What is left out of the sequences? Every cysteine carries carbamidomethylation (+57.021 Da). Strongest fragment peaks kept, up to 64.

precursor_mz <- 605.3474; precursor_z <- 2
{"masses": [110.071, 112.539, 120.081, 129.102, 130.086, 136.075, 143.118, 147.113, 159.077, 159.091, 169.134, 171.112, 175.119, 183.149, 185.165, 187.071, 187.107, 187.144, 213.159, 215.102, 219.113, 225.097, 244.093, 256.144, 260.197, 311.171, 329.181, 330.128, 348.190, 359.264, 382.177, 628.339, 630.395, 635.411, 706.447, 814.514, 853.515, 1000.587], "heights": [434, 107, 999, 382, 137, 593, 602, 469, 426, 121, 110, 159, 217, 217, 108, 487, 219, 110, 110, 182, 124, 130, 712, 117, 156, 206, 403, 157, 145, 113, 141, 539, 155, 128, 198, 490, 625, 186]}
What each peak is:
- imm. F, 120.081
- b3, 244.093
- y7, 853.515
- internal GI-CO, 143.118
- imm. Y, 136.075
- b2, 187.071
- y1, 147.113
- a2, 159.077
- y1-H2O, 129.102
- y6, 706.447
- internal GI, 171.112
- y2, 260.197
- internal AYI, 348.190
- internal FAY, 382.177
- y1-NH3, 130.086
- y5, 635.411
- internal FA, 219.113
- y3, 359.264
- internal IV, 213.159
- internal IV-CO, 185.165
Top hit: GEGIFAYIVLK
Match probability: 0.99
Next best: -
Modifications: none; Elemental formula: C59H92N12O15; Precursor error: -0.2 ppm; Intensity explained: 62%; Bond coverage: 8 of 10; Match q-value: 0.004

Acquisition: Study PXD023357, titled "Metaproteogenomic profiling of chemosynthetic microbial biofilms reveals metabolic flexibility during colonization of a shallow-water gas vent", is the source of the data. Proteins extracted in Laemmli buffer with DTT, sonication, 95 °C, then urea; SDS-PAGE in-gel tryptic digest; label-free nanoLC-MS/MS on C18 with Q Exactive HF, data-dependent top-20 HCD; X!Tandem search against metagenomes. Experimental condition: organism: microbial mat metagenome (Epsilon- and Gammaproteobacteria); material: filamentous microbial biofilm; setting: shallow-water marine gas vent, about 3 m depth; extract: total protein, Laemmli buffer and urea, in-gel trypsin digest; method: label-free nanoLC-MS/MS, C18, Q Exactive HF, data-dependent acquisition. Protein digestion was performed with trypsin.